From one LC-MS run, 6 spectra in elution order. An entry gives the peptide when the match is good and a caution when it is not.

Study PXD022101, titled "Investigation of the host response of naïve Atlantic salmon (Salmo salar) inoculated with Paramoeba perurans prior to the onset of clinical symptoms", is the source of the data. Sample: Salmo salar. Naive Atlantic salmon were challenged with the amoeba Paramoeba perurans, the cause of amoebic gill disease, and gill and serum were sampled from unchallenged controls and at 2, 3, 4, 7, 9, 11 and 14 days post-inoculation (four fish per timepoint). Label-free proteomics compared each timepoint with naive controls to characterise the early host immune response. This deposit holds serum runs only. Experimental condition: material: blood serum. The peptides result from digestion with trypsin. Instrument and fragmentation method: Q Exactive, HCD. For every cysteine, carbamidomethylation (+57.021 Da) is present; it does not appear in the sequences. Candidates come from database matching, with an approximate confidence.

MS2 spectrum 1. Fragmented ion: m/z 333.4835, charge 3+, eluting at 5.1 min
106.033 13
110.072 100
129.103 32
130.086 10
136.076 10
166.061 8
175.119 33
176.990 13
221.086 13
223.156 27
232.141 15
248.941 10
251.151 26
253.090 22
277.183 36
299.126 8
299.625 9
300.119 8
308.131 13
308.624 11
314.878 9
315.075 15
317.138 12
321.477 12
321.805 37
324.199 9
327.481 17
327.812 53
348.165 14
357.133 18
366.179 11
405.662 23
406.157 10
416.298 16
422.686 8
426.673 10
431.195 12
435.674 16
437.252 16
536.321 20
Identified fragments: 317.138: y4(2+), 431.195: y6(2+) +ID, 251.151: b2 +HI, 366.179: b3 +D, 426.673: b6(2+) +E(ca)YR, 129.103: y1-H2O, 130.086: y1-NH3, 308.131: y4-H2O(2+), 308.624: y4-NH3(2+), 422.686: y6-NH3(2+), 348.165: b3-H2O, 223.156: a2, 327.481: precursor-H2O(3+), 327.812: precursor-NH3(3+), 110.072: Imm-H, 136.076: Imm-Y
ID: HIDEYRK, carrying a calcium ion in place of two protons (+37.947 Da) at an undetermined site
Conf.: 0.90
Next best: none
Observed mass: 997.429 Da

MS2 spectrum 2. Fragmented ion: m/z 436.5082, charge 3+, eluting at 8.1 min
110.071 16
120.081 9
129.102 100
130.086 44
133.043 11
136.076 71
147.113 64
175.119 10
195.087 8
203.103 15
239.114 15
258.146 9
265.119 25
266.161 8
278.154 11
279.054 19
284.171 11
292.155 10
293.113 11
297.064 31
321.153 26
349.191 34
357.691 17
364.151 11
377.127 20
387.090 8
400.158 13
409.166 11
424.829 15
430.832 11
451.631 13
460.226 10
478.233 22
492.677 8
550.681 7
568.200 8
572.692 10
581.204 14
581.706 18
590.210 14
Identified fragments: 147.113: y1 +K, 409.166: y7(2+), 590.210: y10(2+) +CSD, 581.204: b10(2+), 129.102: y1-H2O, 130.086: y1-NH3, 258.146: y2-H2O, 400.158: y7-H2O(2+), 581.706: y10-NH3(2+), 451.631: b8-NH3(2+), 572.692: b10-NH3(2+), 430.832: precursor-NH3(3+), 133.043: Imm-C(cam)
ID: KCSDSTSDLEK, carrying a calcium ion in place of two protons (+37.947 Da) at an undetermined site
Conf.: 0.40
Next best: none
Observed mass: 1306.503 Da

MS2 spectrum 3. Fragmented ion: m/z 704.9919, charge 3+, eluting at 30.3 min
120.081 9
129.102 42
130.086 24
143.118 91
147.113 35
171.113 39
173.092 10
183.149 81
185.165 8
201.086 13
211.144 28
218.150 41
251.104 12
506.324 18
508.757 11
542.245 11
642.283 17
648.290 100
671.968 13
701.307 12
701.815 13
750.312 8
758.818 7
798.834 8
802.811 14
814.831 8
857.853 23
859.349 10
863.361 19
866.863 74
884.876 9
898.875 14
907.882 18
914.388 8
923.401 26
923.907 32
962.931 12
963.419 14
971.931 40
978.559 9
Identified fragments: 147.113: y1 +K, 218.150: y2 +A, 701.307: y13(2+), 758.818: y14(2+) +D, 866.863: y16(2+) +SE, 923.401: y17(2+) +L, 971.931: y18(2+) +P, 648.290: y18(3+), 671.968: y19(3+) +A, 171.113: b2 +VA, 129.102: y1-H2O, 130.086: y1-NH3, 750.312: y14-NH3(2+), 814.831: y15-NH3(2+), 857.853: y16-H2O(2+), 962.931: y18-H2O(2+), 963.419: y18-NH3(2+), 143.118: a2, 173.092: internal-EA-CO, 183.149: internal-PL-CO, 201.086: internal-EA, 211.144: internal-PL, 542.245: internal-PLSED, 120.081: Imm-F, 701.815: y13(2+) M+1, 923.907: y17(2+) M+1
ID: VAPLSEDFKGQMGPAAEEAK + a calcium ion in place of two protons (+37.947 Da) (site open)
Conf.: 0.40
Next best: none
Observed mass: 2111.954 Da

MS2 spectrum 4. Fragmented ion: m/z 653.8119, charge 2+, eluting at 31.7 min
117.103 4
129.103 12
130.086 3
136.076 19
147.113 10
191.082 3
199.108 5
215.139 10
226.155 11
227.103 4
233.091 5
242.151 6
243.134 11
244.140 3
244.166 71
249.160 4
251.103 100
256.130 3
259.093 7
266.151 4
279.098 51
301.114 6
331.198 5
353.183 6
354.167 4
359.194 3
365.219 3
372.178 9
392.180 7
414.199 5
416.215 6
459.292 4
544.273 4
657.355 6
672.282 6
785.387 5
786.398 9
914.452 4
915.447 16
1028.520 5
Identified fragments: 147.113: y1 +K, 244.166: y2 +P, 359.194: y3 +N(deam), 416.215: y4 +G, 544.273: y5 +Q, 657.355: y6 +L, 786.398: y7 +E, 915.447: y8 +E, 1028.520: y9 +I, 279.098: b2 +DY, 392.180: b3 +I, 129.103: y1-H2O, 130.086: y1-NH3, 226.155: y2-H2O, 251.103: a2, 215.139: internal-IE-CO, 242.151: internal-LQ, 243.134: internal-IE, 259.093: internal-EE, 301.114: internal-QGN(deam), 354.167: internal-IEE-H2O, 372.178: internal-IEE, 414.199: internal-LQGN(deam), 136.076: Imm-Y
ID: DYIEELQGN(deam)PK
Conf.: 0.99
Next best: none
Modifications: deamidation on N9 | Monoisotopic mass: 1305.6089 Da | Precursor error: +0.3 ppm | Observed mass: 1305.609 Da

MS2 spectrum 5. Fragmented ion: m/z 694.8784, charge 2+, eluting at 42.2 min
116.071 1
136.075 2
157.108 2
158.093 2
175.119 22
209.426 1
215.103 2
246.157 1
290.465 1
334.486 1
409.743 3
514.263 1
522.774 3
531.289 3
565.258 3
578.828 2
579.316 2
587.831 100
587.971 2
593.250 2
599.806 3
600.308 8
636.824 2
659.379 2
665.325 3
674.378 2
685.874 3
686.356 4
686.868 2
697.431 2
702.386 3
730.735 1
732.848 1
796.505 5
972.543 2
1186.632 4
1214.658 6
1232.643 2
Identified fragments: 175.119: y1 +R, 246.157: y2 +A, 697.431: y7, 796.505: y8 +V, 531.289: y10(2+) +NE(na), 587.831: y11(2+) +I, 215.103: b2 +VD, 593.250: b5 +INE(na), 157.108: y1-H2O, 158.093: y1-NH3, 522.774: y10-NH3(2+), 578.828: y11-H2O(2+), 579.316: y11-NH3(2+), 636.824: y12-NH3(2+), 565.258: a5, 685.874: precursor-H2O(2+)
ID: VDINEVGPLALAR and a sodium ion in place of a proton (+21.982 Da), position not fixed by the fragments
Conf.: 0.90
Next best: none
Observed mass: 1387.742 Da

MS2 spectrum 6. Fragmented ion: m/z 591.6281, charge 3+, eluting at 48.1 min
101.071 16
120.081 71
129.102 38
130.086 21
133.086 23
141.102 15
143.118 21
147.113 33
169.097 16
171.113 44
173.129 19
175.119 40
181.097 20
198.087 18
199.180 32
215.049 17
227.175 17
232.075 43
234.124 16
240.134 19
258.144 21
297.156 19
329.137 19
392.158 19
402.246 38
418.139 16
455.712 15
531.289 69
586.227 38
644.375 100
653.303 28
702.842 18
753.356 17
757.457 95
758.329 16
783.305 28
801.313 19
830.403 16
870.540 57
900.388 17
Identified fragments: 147.113: y1 +K, 653.303: y11(2+), 702.842: y12(2+) +V, 830.403: y15(2+) +GPT, 171.113: b2 +LG, 129.102: y1-H2O, 130.086: y1-NH3, 258.144: y2-NH3, 143.118: a2, 101.071: Imm-Q, 120.081: Imm-F
ID: LGPTVFSADIQEAFQK with a sodium ion in place of a proton (+21.982 Da); the site is not settled
Conf.: 0.40
Next best: none
Observed mass: 1771.862 Da